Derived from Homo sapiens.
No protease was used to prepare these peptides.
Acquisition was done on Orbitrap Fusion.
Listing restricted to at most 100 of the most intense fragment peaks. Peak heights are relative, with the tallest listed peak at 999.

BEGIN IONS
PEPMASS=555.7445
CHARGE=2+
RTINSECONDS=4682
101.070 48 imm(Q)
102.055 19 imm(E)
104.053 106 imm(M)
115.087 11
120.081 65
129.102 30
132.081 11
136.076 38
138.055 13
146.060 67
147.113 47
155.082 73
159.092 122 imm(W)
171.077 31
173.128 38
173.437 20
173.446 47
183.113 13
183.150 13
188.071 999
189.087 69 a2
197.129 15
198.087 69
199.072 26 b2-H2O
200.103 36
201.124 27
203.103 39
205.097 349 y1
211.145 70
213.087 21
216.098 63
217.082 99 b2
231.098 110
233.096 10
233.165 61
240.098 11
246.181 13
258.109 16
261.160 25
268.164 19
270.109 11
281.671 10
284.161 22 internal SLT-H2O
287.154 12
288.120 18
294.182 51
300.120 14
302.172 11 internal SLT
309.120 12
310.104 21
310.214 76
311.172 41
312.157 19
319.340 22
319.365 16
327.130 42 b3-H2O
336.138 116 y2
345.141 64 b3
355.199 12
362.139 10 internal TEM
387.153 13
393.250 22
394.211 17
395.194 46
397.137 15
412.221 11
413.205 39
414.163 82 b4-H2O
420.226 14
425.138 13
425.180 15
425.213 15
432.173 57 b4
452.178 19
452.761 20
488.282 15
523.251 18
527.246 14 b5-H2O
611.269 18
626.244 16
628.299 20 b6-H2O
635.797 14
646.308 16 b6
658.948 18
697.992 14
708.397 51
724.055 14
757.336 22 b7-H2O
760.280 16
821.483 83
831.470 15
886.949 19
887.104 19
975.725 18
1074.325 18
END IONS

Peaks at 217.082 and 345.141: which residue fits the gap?
The interval measures 128.059 and matches glutamine (Q), residue mass 128.059.

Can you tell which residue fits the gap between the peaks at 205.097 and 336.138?
The spacing of 131.041 matches methionine (M), whose residue mass is 131.040.

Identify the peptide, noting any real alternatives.
SEQSLTEMW (99%)

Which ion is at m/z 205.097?
Ion: y1. m/z: 205.097. Corresponds to the last residue (W), charge 1+.

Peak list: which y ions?
y1 and y2.

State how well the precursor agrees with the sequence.
A theoretical m/z of 555.7422 puts the error at +4.1 ppm.